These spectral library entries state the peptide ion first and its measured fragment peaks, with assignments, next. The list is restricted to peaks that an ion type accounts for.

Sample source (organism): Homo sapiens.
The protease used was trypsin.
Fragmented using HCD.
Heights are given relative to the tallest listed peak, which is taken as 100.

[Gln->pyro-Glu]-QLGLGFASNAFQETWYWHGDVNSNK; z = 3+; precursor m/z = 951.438
120.081 16 F immonium
129.102 8 y1-H2O
136.076 7 Y immonium
147.113 4 y1
159.092 7 W immonium
177.102 6 internal GF-CO
202.082 5 internal SN
205.098 6 internal GF
219.113 2 internal FA
225.123 5 b2
228.134 6 internal GLG
254.150 4 a3
258.108 3 internal QE
261.155 5 y2
273.118 9 internal ASN
276.134 5 internal FQ
344.155 5 internal ASNA
348.187 6 y3
367.234 44 a4
395.229 39 b4
424.256 12 a5
435.706 2 y8++
445.206 2 y4-NH3
452.251 100 b5
462.230 10 y4
528.747 2 y9++
561.301 12 y5
571.323 14 a6
599.321 21 b6
610.276 4 y10++
670.354 6 b7
676.327 4 y6
703.321 5 y11++
733.348 21 y7
753.839 4 y12++
809.366 4 y13-H2O++
818.364 3 y13++
853.383 4 y8-NH3
870.405 26 y8
873.887 6 y14-NH3++
882.389 2 y14++
942.469 6 b10
947.404 2 y15-NH3++
955.926 13 y15++
982.433 2 y16-H2O++
991.448 11 y16++
1039.465 5 y9-NH3
1048.456 10 y17++
1056.492 20 y9
1082.971 5 y18-H2O++
1083.468 9 y18-NH3++
1091.984 23 y18++
1118.987 11 y19-NH3++
1127.507 24 y19++
1192.524 4 y20-NH3++
1201.043 7 y20++
1219.555 19 y10
1221.033 6 y21-NH3++
1221.543 11 y21-NH3++ iso1
1229.547 16 y21++
1405.627 11 y11
1489.643 4 y12-NH3
1506.695 10 y12
1618.715 2 y13-NH3
1635.704 9 y13
1746.743 2 y14-NH3
1763.781 4 y14
1910.865 2 y15
P(correct): 99%